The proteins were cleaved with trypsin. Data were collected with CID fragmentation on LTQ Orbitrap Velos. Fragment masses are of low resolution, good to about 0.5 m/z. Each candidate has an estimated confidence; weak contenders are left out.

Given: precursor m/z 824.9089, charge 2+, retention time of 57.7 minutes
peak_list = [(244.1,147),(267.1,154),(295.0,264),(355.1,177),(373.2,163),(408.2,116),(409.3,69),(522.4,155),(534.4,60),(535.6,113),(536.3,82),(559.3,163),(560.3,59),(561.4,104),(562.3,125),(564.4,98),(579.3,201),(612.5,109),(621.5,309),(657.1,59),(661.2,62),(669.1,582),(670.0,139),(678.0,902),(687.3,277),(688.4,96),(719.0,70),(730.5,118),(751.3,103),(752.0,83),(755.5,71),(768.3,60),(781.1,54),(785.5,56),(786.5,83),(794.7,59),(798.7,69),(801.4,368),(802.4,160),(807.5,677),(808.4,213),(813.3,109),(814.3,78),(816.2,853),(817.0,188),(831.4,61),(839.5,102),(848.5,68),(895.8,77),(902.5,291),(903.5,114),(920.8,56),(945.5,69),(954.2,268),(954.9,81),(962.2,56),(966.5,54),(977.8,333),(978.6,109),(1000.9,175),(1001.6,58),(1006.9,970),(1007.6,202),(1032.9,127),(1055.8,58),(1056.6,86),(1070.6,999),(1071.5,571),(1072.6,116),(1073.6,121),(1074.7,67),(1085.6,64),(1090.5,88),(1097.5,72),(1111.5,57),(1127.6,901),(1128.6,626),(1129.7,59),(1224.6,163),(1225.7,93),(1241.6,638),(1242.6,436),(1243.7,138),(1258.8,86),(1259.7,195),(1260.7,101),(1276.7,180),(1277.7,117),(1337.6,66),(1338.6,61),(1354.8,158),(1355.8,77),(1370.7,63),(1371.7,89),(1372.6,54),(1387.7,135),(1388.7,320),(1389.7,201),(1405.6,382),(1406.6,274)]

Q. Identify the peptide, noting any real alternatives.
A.
* FFLNGPATNGAWEPK, 99%

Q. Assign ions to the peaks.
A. y10 (1070.6), y13²⁺ (678.0), y11 (1127.6), precursor-H2O²⁺ (816.2), y12 (1241.6), y11 M+1 (1128.6), y10 M+1 (1071.5), y12 M+1 (1242.6), b13 (1405.6), y7 (801.4), b13-NH3 (1388.7), y12²⁺ (621.5), y8 (902.5), y6 (687.3), b13 M+1 (1406.6), b2 (295.0), b13-NH3 M+1 (1389.7), b5 (579.3), b12-NH3 (1259.7), b12 (1276.7), y3 (373.2), y4 (559.3), y7 M+1 (802.4), y13 (1354.8), b4 (522.4), y2 (244.1), b13-H2O (1387.7), b5-NH3 (562.3), b11-NH3 (1073.6), b12 M+1 (1277.7), b3 (408.2), y8 M+1 (903.5), y14²⁺ (751.3), b12-NH3 M+1 (1260.7), y11²⁺ (564.4), y6 M+1 (688.4), b11 (1090.5), y13 M+1 (1355.8), b9-NH3 (945.5), b8 (848.5), b11-NH3 M+1 (1074.7), y13-NH3 (1337.6), b8-NH3 (831.4), y13-NH3 M+1 (1338.6), y4 M+1 (560.3), b10-H2O (1001.6)

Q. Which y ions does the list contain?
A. y2, y3, y4, y6, y7, y8, y10, y11, y12, y13 and y14.

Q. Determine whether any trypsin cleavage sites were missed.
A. None.

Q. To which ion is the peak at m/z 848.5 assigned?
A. That peak, m/z 848.5, is b8: the first 8 residues (FFLNGPAT), charge 1+.